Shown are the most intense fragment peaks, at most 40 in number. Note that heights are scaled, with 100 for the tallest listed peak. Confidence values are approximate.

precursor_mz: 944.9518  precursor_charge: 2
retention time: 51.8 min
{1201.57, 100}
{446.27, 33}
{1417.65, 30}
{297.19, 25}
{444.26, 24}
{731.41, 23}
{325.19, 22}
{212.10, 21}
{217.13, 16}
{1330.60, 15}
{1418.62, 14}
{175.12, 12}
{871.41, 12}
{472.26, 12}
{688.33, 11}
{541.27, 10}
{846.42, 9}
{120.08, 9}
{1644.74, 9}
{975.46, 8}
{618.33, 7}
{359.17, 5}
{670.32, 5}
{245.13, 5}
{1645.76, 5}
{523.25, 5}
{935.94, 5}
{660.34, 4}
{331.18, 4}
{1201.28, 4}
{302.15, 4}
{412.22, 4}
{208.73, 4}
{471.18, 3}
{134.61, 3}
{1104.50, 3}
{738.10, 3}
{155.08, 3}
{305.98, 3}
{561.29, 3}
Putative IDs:
* FPGGLSEPEEDIGDTAVR [99%]
Modifications: none; Molecular formula: C81H125N21O31; Explained intensity: 83%; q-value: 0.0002; Protein: Nucleoside diphosphate-linked moiety X motif 6 (NUDT6, P53370); Location: 173-190; Organism: Homo sapiens; Order not shown by the fragments: T15-V17
Interpreted peaks: 1201.57: y11; 446.27: y4; 1417.65: y13; 444.26: a5; 731.41: y7; 325.19: internal PGGL; 212.10: internal PGG; 217.13: a2; 1330.60: y12; 175.12: y1; 871.41: y17 2+; 472.26: b5; 688.33: b7; 846.42: y8; 120.08: Imm-F; 975.46: y9; 618.33: y6; 359.17: b4; 670.32: b7-H2O; 245.13: b2; 935.94: parent-H2O 2+; 660.34: a7; 331.18: a4; 302.15: b3; 412.22: internal PGGLS; 471.18: internal PEED; 1104.50: y10; 155.08: internal PG; 561.29: y5

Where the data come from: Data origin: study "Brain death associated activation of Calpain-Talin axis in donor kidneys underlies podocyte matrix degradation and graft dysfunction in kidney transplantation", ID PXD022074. Taxonomy: Homo sapiens. Recorded for this sample: run type: fraction series; material: kidney cortex biopsy, pooled; fraction: gel slice 17. Proteolysis: trypsin. Mass spectrometer used: Q Exactive HF.